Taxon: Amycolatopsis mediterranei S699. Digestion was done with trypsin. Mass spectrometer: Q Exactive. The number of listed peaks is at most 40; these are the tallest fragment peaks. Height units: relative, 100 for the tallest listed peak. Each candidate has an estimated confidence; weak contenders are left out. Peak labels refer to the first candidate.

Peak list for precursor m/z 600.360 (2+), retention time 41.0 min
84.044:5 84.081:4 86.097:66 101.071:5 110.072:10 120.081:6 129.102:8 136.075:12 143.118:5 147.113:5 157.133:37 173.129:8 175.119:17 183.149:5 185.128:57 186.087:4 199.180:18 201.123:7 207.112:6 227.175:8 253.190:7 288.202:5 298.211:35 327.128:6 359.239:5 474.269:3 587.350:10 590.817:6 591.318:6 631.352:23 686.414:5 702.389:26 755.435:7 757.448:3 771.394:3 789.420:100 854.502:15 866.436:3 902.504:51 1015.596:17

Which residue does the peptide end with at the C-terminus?
Arginine [R].

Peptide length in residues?
11 amino acid residues.

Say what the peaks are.
y1 = 175.119, y2 = 288.202, y5 = 631.352, y6 = 702.389, y7 = 789.420, y8 = 902.504, y9 = 1015.596, b2 = 185.128, b3 = 298.211, a2 = 157.133, internal-LS-CO = 173.129, internal-LL-CO = 199.180, internal-LS = 201.123, internal-LL = 227.175, imm(Q-NH3) = 84.044, imm(L/I) = 86.097, imm(Q) = 101.071

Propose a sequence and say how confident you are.
ALLLSASQQLR (99%)
Likely interfering peptide: QTDPAVLDALR/2 at m/z 599.82, with y3 = 359.239, y4 = 474.269, y5 = 587.350, y6 = 686.414